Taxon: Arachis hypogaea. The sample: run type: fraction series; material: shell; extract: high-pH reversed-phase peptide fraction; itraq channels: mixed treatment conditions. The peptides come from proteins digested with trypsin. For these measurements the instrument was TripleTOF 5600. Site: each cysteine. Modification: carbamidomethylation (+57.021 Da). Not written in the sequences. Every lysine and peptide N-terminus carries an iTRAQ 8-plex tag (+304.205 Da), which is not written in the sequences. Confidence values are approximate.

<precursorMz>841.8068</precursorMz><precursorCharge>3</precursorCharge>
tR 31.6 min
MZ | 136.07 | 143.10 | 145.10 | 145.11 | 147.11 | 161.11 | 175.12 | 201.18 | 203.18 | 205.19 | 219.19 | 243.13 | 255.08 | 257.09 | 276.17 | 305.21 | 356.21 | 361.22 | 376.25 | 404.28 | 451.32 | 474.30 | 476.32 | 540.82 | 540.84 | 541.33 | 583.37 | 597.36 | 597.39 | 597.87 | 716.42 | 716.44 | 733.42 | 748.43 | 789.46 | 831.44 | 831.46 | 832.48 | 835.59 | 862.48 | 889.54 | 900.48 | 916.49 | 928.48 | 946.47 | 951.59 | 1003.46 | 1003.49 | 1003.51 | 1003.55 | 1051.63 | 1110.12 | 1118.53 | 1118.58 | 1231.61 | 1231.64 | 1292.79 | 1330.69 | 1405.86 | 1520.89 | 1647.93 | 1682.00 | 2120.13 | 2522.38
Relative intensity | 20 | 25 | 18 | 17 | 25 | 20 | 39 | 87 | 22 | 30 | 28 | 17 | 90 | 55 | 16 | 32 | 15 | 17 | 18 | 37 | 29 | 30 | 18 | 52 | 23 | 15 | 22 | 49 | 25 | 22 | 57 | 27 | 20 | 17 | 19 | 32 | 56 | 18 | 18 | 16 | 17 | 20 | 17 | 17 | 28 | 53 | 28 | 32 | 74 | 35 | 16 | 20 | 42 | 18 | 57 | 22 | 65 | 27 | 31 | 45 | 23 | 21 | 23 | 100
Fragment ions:
y_1: 175.12
y_3: 361.22
y_4: 474.30
y_6: 716.42
y_7: 831.46
y_8: 946.47
y_9: 1003.51
y_10: 1118.53
y_11: 1231.61
y_12: 1330.69
y_16: 2120.13
b_1: 404.28
b_3: 951.59
b_4++: 540.82
b_5++: 597.36
b_6: 1292.79
b_7: 1405.86
b_8: 1520.89
b_9++: 789.46
y_8-H2O: 928.48
int(IEL): 356.21
whole tag: 305.21
Peptide call: VKDELVLDGN(deam)DIELVSR
How sure: firm
Competing matches: none
Modified residues: deamidation on N10
Molecular formula: C96[13C]14H187N27[15N]2O37
Theoretical neutral mass: 2522.4053 Da
Bonds covered: 13 of 16
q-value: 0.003